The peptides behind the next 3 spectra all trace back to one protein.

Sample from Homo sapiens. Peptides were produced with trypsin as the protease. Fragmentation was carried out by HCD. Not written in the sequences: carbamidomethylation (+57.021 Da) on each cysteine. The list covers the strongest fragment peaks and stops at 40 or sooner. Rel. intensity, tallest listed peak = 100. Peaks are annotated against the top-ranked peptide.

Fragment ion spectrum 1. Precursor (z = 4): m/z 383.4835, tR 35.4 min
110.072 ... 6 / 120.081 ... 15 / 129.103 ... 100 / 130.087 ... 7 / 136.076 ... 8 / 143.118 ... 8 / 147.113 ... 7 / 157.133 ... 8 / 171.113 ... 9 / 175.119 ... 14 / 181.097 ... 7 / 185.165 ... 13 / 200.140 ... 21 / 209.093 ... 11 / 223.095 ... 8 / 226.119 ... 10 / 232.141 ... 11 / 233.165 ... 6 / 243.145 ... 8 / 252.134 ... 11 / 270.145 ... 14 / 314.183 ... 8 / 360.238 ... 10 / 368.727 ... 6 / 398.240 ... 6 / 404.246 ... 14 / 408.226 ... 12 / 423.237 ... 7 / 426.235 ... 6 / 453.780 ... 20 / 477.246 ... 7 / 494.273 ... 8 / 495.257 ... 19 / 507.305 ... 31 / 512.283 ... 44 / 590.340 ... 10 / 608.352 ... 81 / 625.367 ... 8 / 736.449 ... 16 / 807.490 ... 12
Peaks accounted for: 175.119: y1, 232.141: y2, 360.238: y3, 507.305: y4, 608.352: y5, 736.449: y6, 368.727: y6(2+), 807.490: y7, 404.246: y7(2+), 453.780: y8(2+), 243.145: b2, 512.283: b5, 625.367: b6, 398.240: b8(2+), 590.340: y5-18, 226.119: b2-17, 423.237: b4-18, 494.273: b5-18, 495.257: b5-17, 143.118: int VA-28, 171.113: int VA, 200.140: int AK, 252.134: int PTA-18, 270.145: int PTA, 120.081: Imm-F
What it could be:
- NKPTAIVAKTFKGR | 99%

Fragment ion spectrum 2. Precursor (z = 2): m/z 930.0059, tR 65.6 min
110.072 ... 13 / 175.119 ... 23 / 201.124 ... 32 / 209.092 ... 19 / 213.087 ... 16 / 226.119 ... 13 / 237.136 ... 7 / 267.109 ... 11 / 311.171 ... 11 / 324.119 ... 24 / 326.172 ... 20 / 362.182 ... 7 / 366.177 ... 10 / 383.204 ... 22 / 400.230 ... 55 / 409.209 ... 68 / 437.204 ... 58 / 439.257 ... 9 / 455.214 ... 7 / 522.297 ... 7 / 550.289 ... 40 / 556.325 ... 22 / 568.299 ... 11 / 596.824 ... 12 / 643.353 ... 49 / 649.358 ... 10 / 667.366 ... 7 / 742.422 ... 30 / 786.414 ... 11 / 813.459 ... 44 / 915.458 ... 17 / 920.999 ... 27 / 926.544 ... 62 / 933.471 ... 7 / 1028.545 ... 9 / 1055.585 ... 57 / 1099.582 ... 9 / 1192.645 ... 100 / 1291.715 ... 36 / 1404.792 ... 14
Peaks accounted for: 175.119: y1, 400.230: y3, 556.325: y5, 643.353: y6, 742.422: y7, 813.459: y8, 926.544: y9, 1055.585: y10, 1192.645: y11, 596.824: y11(2+), 1291.715: y12, 1404.792: y13, 455.214: b4, 568.299: b5, 667.366: b6, 933.471: b8, 383.204: y3-17, 209.092: b2-18, 324.119: b3-18, 437.204: b4-18, 550.289: b5-18, 649.358: b6-18, 786.414: b7-18, 915.458: b8-18, 1028.545: b9-18, 1099.582: b10-18, 920.999: p-18(2+), 213.087: int PD, 226.119: int PQ, 237.136: int VH, 267.109: int HQ[Deamidated], 326.172: int PDI, 366.177: int VHQ[Deamidated], 439.257: int PDIL, 110.072: Imm-H
What it could be:
- EPDILVHQ[Deamidated]LAVSGVPQR | 99%

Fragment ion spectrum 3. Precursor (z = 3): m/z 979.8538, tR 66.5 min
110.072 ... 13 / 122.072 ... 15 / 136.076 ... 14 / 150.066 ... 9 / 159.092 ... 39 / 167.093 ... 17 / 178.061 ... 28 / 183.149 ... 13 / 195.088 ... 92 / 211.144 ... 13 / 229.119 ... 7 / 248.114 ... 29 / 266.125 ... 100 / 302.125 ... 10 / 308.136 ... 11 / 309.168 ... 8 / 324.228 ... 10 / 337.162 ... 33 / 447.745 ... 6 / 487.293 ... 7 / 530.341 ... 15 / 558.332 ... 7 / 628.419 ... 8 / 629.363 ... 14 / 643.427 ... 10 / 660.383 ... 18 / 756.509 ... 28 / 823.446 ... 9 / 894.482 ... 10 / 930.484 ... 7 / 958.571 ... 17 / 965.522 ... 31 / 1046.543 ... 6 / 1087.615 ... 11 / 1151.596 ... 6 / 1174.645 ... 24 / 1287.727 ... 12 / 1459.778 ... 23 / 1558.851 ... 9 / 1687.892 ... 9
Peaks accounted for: 530.341: y4, 643.427: y5, 756.509: y6, 958.571: y8, 1087.615: y9, 1174.645: y10, 1287.727: y11, 1459.778: y13, 1558.851: y14, 1687.892: y15, 195.088: b2, 266.125: b3, 337.162: b4, 660.383: b7, 823.446: b8, 894.482: b9, 447.745: b9(2+), 965.522: b10, 1151.596: b11, 248.114: b3-18, 167.093: a2, 309.168: a4, 183.149: int PI-28, 211.144: int PI, 229.119: int VE, 324.228: int PIL, 487.293: int PILY, 558.332: int PILYA, 629.363: int PILYAA, 110.072: Imm-H, 136.076: Imm-Y, 159.092: Imm-W
What it could be:
- GHAAPILYAAWVEVGDISESDLLNLRK | 99%

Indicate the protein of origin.
Transketolase-like protein 2 (TKTL2, Q9H0I9).

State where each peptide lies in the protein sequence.
GHAAPILYAAWVEVGDISESDLLNLRK (77-103), NKPTAIVAKTFKGR (237-250), EPDILVHQLAVSGVPQR (583-599).

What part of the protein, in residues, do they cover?
Together they cover 58 out of 626 residues (9%).